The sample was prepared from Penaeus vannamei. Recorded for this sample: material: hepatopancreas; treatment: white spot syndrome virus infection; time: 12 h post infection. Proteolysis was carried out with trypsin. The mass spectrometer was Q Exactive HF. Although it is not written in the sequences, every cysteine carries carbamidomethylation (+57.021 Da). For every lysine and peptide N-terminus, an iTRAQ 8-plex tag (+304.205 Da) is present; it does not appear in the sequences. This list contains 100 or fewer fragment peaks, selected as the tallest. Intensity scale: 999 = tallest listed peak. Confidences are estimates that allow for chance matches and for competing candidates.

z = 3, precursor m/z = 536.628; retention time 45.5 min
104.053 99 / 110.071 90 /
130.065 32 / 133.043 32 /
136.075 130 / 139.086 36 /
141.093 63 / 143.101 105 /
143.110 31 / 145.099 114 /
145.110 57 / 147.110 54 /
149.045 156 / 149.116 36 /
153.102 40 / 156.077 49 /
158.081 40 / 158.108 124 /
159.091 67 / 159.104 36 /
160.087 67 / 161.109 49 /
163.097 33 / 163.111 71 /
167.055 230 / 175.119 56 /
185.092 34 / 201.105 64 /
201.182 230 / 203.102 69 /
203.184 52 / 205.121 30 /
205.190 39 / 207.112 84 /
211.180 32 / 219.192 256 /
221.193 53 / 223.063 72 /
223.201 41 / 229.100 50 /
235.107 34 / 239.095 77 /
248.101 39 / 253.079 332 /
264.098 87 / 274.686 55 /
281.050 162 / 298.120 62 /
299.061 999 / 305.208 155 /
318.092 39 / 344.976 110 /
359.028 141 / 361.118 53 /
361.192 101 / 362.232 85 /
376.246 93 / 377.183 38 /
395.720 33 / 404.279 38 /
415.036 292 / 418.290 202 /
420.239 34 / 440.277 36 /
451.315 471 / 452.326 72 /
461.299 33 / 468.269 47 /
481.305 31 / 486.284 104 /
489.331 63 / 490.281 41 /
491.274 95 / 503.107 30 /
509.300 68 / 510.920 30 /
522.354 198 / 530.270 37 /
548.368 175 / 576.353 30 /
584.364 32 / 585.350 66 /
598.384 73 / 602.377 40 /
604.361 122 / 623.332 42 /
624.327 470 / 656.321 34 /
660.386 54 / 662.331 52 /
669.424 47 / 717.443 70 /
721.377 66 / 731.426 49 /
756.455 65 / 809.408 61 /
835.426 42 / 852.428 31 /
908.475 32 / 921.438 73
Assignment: GFDPMSFAK, 99%
PTMs: only the fixed ones; Intensity explained: 18%; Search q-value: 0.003; Stretches of unproven order: none
Annotation: {"y1": 451.32, "y2": 522.35, "y3": 669.42, "y4": 756.46, "b1": 362.23, "b2": 509.30, "b3": 624.33, "b4": 721.38, "b5": 852.43, "b6-H2O": 921.44, "a2": 481.31, "immonium M": 104.05}